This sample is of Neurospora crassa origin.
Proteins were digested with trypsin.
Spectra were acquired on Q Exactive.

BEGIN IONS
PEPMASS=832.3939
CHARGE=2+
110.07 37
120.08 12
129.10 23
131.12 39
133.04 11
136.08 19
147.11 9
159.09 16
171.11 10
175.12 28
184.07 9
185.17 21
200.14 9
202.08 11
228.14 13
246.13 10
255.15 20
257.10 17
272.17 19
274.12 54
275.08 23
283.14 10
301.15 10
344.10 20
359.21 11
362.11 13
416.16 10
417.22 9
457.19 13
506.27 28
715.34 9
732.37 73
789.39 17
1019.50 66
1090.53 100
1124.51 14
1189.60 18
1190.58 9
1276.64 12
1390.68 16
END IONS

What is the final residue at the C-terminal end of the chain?
Arginine [R].

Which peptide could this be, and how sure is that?
LC(+57.02)NSVAWTPEFSPR
Confidence: very high, 99%

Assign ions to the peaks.
120.08: imm. F | 133.04: imm. C(cam) | 159.09: imm. W | 171.11: internal-VA | 175.12: y_1 | 184.07: internal-NS-H2O | 202.08: internal-NS | 246.13: a_2 | 255.15: y_2-NH3 | 272.17: y_2 | 274.12: b_2 | 275.08: internal-C(+57.02)N | 283.14: internal-NSV-H2O | 301.15: internal-NSV | 344.10: internal-C(+57.02)NS-H2O | 359.21: y_3 | 362.11: internal-C(+57.02)NS | 457.19: b_4-H2O | 506.27: y_4 | 715.34: y_6-NH3 | 732.37: y_6 | 1019.50: y_8 | 1090.53: y_9 | 1189.60: y_10 | 1276.64: y_11 | 1390.68: y_12

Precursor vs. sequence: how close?
-5.5 ppm, based on a calculated m/z of 832.3985.

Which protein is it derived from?
tRNA-dihydrouridine(47) synthase [NAD(P)(+)] (dus-3, Q7SG01), residues 141 to 154.

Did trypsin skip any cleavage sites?
No missed cleavages.

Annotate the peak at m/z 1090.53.
The signal at m/z 1090.53 corresponds to y_9, namely the last 9 residues (AWTPEFSPR), charge 1+.